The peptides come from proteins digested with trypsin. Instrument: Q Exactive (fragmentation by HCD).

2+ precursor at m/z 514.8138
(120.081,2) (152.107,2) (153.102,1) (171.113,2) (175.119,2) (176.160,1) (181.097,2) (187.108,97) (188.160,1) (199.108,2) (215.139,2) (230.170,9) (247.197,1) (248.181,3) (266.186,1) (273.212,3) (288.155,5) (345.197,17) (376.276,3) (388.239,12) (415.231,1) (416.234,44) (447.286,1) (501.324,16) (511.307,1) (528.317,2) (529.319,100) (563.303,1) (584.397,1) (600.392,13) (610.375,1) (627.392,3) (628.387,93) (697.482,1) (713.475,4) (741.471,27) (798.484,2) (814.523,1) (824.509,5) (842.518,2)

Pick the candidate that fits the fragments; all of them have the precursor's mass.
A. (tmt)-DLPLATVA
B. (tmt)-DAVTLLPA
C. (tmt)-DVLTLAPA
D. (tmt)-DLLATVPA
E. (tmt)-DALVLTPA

Chosen: E ((tmt)-DALVLTPA). The b and y ion matches total 1 for A, 4 for B, 3 for C, 3 for D and 8 for E.

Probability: 99%
Fragment ions: 171.11 (TP-CO internal) | 181.10 (TP-H2O internal) | 187.11 (y2) | 199.11 (TP internal) | 215.14 (LT internal) | 230.17 (cleaved tag) | 288.16 (y3) | 345.20 (b1) | 388.24 (a2) | 416.23 (b2) | 501.32 (a3) | 511.31 (b3-H2O) | 529.32 (b3) | 600.39 (a4) | 610.38 (b4-H2O) | 628.39 (b4) | 713.48 (a5) | 741.47 (b5) | 814.52 (a6) | 824.51 (b6-H2O) | 842.52 (b6)